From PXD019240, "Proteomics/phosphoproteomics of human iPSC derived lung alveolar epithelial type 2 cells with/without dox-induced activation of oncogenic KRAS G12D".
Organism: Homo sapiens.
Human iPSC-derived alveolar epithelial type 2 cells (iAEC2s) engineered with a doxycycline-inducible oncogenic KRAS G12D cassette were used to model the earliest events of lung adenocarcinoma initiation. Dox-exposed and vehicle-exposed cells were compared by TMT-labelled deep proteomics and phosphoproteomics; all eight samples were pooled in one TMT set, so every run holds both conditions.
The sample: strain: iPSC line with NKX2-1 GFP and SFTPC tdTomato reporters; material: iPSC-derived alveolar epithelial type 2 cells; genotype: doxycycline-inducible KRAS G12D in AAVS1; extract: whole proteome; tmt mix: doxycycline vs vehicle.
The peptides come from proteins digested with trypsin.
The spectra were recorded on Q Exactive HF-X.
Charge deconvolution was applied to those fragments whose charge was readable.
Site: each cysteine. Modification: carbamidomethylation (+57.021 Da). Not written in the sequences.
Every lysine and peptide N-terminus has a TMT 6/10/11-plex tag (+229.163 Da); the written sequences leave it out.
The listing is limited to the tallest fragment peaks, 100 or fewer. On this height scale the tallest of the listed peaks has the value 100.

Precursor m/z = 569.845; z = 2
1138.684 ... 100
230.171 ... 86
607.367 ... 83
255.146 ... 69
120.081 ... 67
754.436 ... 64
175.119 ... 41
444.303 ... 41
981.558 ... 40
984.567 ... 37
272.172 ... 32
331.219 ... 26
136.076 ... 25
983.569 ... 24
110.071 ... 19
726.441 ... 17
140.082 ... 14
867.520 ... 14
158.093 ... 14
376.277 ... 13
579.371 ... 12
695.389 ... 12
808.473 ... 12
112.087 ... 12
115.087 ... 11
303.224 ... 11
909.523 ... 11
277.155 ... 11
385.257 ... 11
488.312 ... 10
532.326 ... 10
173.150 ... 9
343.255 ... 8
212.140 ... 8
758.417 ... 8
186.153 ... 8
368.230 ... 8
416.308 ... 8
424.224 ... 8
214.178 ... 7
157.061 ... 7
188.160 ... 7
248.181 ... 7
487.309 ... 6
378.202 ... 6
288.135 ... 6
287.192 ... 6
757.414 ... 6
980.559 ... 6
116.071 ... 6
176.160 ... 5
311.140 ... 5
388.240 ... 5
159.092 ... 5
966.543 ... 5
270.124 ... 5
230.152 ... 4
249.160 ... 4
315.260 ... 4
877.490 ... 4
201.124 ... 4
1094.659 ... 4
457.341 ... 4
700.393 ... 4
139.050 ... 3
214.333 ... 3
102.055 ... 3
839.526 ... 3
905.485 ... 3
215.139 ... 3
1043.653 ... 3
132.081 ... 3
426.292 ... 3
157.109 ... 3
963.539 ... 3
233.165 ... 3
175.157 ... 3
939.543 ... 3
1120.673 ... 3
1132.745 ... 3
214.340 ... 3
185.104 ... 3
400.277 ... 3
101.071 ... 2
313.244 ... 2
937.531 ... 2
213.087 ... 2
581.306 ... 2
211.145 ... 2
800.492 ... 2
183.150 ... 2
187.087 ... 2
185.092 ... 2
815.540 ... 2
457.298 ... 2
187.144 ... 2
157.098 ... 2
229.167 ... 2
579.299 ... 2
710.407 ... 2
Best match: TLYFLPR
Confidence in the match: 98%
Modifications: only the fixed ones
Chemical formula: C53[13C]4H88N11[15N]O12
Theoretical neutral mass: 1137.6749 Da
Bonds covered: 6 of 6
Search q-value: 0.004
Source protein: DNA polymerase alpha catalytic subunit (POLA1, P09884)
Position in protein: 386-392
Taxon: Homo sapiens
Stretches of unproven order: none
Fragment ions: {"1138.684": "p", "230.171": "intact tag", "607.367": "b3", "255.146": "y2-NH3", "120.081": "immonium F", "754.436": "b4", "175.119": "y1", "444.303": "b2", "272.172": "y2", "331.219": "b1", "136.076": "immonium Y", "726.441": "a4", "867.520": "b5", "158.093": "y1-NH3", "579.371": "a3", "695.389": "y5", "808.473": "y6", "112.087": "immonium R-NH3", "303.224": "a1", "277.155": "internal LY", "385.257": "y3", "532.326": "y4", "368.230": "y3-NH3", "416.308": "a2", "424.224": "internal LYF", "311.140": "internal YF", "249.160": "internal LY-CO", "839.526": "a5", "426.292": "b2-H2O", "157.109": "y1-H2O", "211.145": "internal LP", "183.150": "internal LP-CO"}